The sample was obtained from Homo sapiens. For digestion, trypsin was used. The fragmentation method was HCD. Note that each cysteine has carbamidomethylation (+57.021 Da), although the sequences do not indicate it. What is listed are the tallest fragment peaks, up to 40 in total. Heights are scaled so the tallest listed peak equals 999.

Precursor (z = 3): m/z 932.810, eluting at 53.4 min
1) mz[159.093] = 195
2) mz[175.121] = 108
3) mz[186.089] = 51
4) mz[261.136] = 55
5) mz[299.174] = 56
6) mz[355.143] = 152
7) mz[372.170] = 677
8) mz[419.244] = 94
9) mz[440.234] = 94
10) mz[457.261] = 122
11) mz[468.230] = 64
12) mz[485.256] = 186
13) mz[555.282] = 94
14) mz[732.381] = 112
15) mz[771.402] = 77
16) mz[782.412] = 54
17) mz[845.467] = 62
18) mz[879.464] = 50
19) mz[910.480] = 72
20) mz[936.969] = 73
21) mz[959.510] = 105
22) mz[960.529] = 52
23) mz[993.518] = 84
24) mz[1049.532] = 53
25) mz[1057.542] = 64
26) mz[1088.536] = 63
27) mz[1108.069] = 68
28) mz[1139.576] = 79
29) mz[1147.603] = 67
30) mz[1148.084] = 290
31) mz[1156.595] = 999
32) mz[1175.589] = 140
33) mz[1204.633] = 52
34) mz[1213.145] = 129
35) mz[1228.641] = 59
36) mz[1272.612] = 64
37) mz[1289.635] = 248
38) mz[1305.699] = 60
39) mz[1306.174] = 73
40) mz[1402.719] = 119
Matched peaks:
m/z 175.12: y1
m/z 732.38: y6
m/z 845.47: y7
m/z 959.51: y8
m/z 1175.59: y10
m/z 1289.64: y11
m/z 1402.72: y12
m/z 879.46: y15++
m/z 936.97: y16++
m/z 993.52: y17++
m/z 1057.54: y18++
m/z 1108.07: y19++
m/z 1156.60: y20++
m/z 1213.15: y21++
m/z 372.17: b3
m/z 485.26: b4
m/z 1272.61: y11-NH3
m/z 1148.08: y20-NH3++
m/z 1204.63: y21-NH3++
m/z 355.14: b3-NH3
m/z 468.23: b4-NH3
m/z 457.26: a4
m/z 186.09: internal-GQ
m/z 299.17: internal-GQL
m/z 555.28: internal-PTQLD
m/z 159.09: W immonium
What it could be:
1. WGQLPTQLDQNLLNSENLNNNSKR 99%
Elemental formula: C118H190N38O41 | Source protein: Protein phosphatase Slingshot homolog 1 (SSH1, Q8WYL5) | Location: 601-624 | Species: Homo sapiens | Order not shown by the fragments: W1-Q3, Q10-L12, S15-E16, N19-K23